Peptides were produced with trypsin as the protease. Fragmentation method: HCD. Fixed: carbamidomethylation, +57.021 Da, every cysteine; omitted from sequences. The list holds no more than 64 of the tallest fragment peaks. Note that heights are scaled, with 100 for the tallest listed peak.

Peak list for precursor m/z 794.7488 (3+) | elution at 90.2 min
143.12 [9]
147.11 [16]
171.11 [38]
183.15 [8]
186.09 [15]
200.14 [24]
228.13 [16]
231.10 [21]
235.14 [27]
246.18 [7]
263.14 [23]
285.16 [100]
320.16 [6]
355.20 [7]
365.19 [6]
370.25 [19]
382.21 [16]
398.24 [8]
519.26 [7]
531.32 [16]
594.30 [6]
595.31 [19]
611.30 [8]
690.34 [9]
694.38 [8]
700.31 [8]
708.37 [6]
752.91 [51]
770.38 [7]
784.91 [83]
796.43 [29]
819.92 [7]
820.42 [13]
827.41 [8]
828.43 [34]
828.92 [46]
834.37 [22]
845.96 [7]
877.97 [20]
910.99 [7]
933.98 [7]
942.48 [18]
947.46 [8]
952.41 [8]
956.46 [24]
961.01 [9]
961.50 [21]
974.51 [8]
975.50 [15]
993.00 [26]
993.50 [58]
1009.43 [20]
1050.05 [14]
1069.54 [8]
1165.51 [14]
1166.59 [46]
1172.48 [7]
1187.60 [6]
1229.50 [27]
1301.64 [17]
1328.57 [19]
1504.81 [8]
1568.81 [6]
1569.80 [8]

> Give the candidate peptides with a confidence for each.
VANLTEVSPGINHDQIVTTM(ox)VK - almost certain, 99%

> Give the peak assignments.
143.12 = a2 | 147.11 = y1 | 171.11 = b2 | 246.18 = y2 | 285.16 = b3 | 355.20 = int(SPGI) | 370.25 = a4 | 382.21 = int(PGIN) | 398.24 = b4 | 531.32 = y5-64 | 594.30 = y10^2 | 595.31 = y5 | 611.30 = b6-17 | 694.38 = y6 | 752.91 = y14-64^2 | 784.91 = y14^2 | 796.43 = b8-18 | 819.92 = y15-17^2 | 820.42 = y15-17^2+i | 828.43 = y15^2 | 828.92 = y15^2+i | 845.96 = y16-64^2 | 877.97 = y16^2 | 933.98 = y17-17^2 | 942.48 = y17^2 | 961.01 = y18-64^2 | 993.00 = y18^2 | 993.50 = y18^2+i | 1187.60 = y10 | 1301.64 = y11 | 1504.81 = y14-64 | 1568.81 = y14 | 1569.80 = y14+i

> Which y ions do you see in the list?
y1, y2, y5, y6, y10, y11, y14, y15, y16, y17 and y18.

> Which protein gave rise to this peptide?
Lipoate-protein ligase A (lplA, P60809, Bdellovibrio bacteriovorus), residues 185 to 206.

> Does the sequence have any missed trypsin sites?
Missed sites: 0.

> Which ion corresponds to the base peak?
The m/z 285.16 peak is b3, meaning the first 3 residues (VAN), charge 1+.